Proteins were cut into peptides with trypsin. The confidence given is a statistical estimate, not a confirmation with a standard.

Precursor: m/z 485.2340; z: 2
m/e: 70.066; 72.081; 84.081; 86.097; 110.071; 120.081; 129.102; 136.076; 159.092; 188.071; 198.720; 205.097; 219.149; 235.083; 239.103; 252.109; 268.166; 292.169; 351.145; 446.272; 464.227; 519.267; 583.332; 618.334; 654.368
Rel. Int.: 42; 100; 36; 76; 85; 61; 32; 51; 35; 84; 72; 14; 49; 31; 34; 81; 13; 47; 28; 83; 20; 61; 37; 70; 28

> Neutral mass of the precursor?
In daltons, 968.453, from (m/z − 1.00728) × 2.

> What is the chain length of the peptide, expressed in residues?
Residue count: 8.

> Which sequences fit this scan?
NHPAVVM[Oxidation]W
Conf.: 0.99

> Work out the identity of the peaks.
{"70.066": "Imm-P", "72.081": "Imm-V", "110.071": "Imm-H", "159.092": "Imm-W", "205.097": "y1", "235.083": "b2-NH3", "252.109": "b2", "268.166": "internal-PAV", "519.267": "b5", "618.334": "b6"}

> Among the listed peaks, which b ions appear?
b2, b5 and b6.

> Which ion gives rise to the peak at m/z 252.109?
That's b2 at m/z 252.109, in other words the first 2 residues (NH), charge 1+.

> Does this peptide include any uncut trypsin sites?
None were missed.

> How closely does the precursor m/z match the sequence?
Taking 485.2342 as the calculated m/z, the error equals -0.4 ppm.